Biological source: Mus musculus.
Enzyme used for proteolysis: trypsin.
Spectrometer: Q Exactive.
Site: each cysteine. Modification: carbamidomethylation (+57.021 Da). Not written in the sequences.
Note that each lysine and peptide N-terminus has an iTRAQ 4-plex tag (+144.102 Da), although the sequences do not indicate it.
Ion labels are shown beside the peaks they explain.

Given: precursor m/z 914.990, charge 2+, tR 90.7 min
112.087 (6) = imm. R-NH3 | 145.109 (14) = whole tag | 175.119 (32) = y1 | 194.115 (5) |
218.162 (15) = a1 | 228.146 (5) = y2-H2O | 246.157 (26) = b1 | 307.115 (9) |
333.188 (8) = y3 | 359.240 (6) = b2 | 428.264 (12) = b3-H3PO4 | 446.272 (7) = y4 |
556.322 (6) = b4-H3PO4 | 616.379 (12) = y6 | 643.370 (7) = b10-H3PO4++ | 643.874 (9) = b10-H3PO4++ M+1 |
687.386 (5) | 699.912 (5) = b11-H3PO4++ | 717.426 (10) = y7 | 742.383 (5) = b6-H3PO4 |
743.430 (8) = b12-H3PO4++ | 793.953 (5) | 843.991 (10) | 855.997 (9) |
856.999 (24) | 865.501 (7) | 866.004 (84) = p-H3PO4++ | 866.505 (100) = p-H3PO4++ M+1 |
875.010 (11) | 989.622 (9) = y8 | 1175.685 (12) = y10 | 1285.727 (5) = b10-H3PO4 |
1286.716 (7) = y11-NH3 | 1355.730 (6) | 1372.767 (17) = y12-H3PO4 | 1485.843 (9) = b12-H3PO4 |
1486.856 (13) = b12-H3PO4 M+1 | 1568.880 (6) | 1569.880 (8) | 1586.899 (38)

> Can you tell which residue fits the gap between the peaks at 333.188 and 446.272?
A difference of 113.084 is observed; it matches leucine or isoleucine (L/I), residue mass 113.084.

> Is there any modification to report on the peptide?
Yes. Present: phosphorylation on S3.

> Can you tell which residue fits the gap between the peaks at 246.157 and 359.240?
The spacing of 113.083 matches leucine or isoleucine (L/I), whose residue mass is 113.084.

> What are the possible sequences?
TLS[Phospho]QGEKTGLLSAR
Match probability: 98%

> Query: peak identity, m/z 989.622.
m/z 989.622: y8, the last 8 residues (KTGLLSAR), charge 1+.

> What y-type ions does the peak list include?
y1, y3, y4, y6, y7, y8 and y10.

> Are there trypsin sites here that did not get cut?
1, C-terminal to K7.

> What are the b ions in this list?
b1 and b2.